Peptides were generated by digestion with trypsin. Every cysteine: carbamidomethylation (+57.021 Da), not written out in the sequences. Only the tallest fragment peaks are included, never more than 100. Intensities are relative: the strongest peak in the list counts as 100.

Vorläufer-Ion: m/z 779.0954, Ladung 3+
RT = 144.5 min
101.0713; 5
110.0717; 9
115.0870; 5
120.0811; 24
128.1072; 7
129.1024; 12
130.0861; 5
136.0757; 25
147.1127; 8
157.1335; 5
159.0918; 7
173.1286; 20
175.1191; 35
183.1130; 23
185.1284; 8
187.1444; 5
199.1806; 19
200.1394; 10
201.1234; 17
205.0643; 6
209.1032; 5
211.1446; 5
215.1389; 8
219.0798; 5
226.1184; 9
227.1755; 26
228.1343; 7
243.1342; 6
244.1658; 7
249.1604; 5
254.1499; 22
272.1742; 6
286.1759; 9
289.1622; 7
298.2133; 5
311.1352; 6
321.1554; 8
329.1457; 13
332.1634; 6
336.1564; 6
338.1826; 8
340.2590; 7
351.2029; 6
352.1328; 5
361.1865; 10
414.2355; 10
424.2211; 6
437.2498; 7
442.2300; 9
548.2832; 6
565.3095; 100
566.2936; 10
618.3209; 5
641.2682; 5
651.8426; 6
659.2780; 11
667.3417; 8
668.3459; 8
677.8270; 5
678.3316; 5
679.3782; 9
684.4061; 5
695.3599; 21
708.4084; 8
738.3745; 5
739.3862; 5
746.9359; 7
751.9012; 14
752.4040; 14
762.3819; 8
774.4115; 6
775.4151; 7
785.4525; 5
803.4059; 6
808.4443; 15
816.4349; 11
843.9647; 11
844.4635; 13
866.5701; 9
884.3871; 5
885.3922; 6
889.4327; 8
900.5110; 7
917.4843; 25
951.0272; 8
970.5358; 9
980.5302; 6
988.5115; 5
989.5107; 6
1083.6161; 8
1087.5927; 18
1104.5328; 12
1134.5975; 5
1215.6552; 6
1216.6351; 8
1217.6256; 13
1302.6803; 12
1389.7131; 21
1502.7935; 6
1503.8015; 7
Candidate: VTAYTLALLSSQGITHIEVYR
ID confidence: 99%
Formula: C106H171N27O32
Theoretical neutral mass: 2334.2583 Da
Explained intensity: 43%
Backbone bonds with an ion: 17 of 20
Residues whose order the peaks leave open: V1-T2, A3-Y4, G13-I14
Marked peaks:
mz,ion
175.1191,y1
136.0757,imm(Y)
917.4843,y7
183.1130,b2-H2O
254.1499,b3-H2O
695.3599,y12++
1389.7131,y12
173.1286,a2
1087.5927,y9
201.1234,b2
808.4443,y14++
752.4040,y13++ 13C
751.9012,y13++
844.4635,y15++ 13C
1302.6803,y11
843.9647,y15++
816.4349,y6
566.2936,y4
679.3782,y5
110.0717,imm(H)
286.1759,int(TLA)
321.1554,y2-NH3
338.1826,y2
951.0272,y17++
244.1658,a3
1503.8015,y13 13C
437.2498,y3
900.5110,y16++
336.1564,int(TAY)
651.8426,y11++
1502.7935,y13
548.2832,y4-H2O
1215.6552,y10
101.0713,imm(Q)
298.2133,int(LAL)